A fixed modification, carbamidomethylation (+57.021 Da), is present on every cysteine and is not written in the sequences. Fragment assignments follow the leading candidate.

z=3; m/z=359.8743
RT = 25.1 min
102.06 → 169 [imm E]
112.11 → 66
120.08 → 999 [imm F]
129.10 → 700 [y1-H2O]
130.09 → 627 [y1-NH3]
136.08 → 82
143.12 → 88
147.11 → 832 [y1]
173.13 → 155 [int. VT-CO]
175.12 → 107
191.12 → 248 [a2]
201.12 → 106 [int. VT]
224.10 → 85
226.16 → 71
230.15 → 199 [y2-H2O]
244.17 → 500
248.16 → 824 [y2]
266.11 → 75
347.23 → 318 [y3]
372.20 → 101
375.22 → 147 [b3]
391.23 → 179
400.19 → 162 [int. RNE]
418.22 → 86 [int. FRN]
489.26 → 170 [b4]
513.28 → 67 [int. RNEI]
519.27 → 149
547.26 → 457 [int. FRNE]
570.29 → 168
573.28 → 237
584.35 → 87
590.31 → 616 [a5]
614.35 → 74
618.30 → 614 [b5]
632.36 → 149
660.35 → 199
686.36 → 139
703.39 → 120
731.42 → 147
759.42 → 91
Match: AFRNEIVTK
Conf.: 99%
Measured neutral mass: 1076.601 Da

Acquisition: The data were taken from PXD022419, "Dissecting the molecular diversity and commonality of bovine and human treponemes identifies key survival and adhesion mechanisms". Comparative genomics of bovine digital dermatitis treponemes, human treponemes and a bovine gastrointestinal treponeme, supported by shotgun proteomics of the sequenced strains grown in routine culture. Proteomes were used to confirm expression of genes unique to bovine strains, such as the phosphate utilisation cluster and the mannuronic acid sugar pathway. Sample details: material: cell pellet. Enzyme used for proteolysis: trypsin. The peptides were measured on Q Exactive.